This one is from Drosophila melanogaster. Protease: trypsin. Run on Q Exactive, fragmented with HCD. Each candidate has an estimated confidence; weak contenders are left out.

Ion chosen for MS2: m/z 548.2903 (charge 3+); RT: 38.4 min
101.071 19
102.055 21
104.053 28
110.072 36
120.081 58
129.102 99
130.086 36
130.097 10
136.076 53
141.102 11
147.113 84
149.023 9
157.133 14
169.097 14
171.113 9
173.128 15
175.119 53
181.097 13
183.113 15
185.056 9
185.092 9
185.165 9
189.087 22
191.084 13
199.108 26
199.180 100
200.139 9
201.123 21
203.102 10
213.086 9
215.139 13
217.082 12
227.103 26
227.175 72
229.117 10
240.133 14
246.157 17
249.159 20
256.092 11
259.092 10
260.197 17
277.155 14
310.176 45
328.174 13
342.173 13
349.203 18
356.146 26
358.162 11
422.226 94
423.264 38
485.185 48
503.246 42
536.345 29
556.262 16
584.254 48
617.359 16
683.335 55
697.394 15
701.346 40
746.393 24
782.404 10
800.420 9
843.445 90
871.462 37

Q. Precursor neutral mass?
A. With 1.00728 as the proton mass, (m/z − 1.00728) × 3 = 1641.849 Da.

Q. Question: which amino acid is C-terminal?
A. Lysine, i.e. K.

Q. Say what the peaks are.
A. 147.11 is y1 +K, 260.20 is y2 +I, 746.39 is y6, 843.45 is y7 +P, 422.23 is y7^2, 189.09 is b2 +TS, 503.25 is b5 +KGE, 701.35 is b7 +PT, 800.42 is b8 +V, 129.10 is y1-H2O, 130.09 is y1-NH3, 683.34 is b7-H2O, 342.17 is b7-H2O^2, 782.40 is b8-H2O, 356.15 is PEE internal, 358.16 is EEV internal, 485.19 is PEEE internal, 584.25 is PEEEV internal, 102.06 is immonium E

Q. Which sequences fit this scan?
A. TSKGEPTVPEEEVIK
How sure: 0.99

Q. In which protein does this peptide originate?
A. Eukaryotic translation initiation factor 3 subunit H (eIF3h, Q9U9Q4), residues 270 to 284.

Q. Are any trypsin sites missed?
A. 1: after K3.

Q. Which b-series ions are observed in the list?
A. b2, b5, b7 and b8.